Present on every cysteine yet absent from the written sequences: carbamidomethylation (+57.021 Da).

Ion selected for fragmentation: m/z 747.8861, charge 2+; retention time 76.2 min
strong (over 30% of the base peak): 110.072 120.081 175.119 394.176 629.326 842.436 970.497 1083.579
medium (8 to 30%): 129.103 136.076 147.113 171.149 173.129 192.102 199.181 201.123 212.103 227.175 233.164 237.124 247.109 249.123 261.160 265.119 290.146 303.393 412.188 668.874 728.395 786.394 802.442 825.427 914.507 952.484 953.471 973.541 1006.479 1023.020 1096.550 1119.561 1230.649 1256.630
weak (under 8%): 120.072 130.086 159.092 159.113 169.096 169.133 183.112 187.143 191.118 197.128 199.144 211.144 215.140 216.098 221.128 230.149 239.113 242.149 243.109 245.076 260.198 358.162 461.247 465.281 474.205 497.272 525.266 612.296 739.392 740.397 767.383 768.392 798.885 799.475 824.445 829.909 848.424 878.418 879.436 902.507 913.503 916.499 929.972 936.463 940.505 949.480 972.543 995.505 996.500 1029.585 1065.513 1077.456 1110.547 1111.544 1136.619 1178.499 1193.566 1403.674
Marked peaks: y1 +R = 175.119, y2 +D = 290.146, y5 +PLE = 629.326, y6 +V = 728.395, y7 +N = 842.436, y8 +Q = 970.497, y9 +I = 1083.579, y10 +F = 1230.649, b2 +YT = 265.119, b3 +F = 412.188, b4 +I = 525.266, y5-NH3 = 612.296, y8-H2O = 952.484, y8-NH3 = 953.471, b2-H2O = 247.109, b3-H2O = 394.176, b7-H2O = 848.424, a2 = 237.124, internal VP-CO = 169.133, internal VP = 197.128, internal PL = 211.144, internal TF-CO = 221.128, internal FI-CO = 233.164, internal IQ = 242.149, internal QN = 243.109, internal ED = 245.076, internal TF = 249.123, internal FI = 261.160, internal LED = 358.162, imm F = 120.081, imm Y = 136.076
Peptide: YTFIQNVPLEDR (0.99)
PTMs: none; Molecular formula: C68H103N17O21; Monoisotopic mass: 1493.7514 Da; Error: +4.1 ppm; Matched intensity: 57%; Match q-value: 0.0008; Protein: Heterogeneous nuclear ribonucleoprotein U (HNRNPU, Q00839); Organism: Homo sapiens; Peptide ends: one end was not made by the enzyme

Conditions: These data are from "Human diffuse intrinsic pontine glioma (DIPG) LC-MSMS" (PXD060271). The biological source of the sample is Homo sapiens. The sample: material: cells; extract: anti-Flag immunoprecipitation. The proteins were cleaved with trypsin. Precursors were fragmented using HCD; instrument: Q Exactive HF.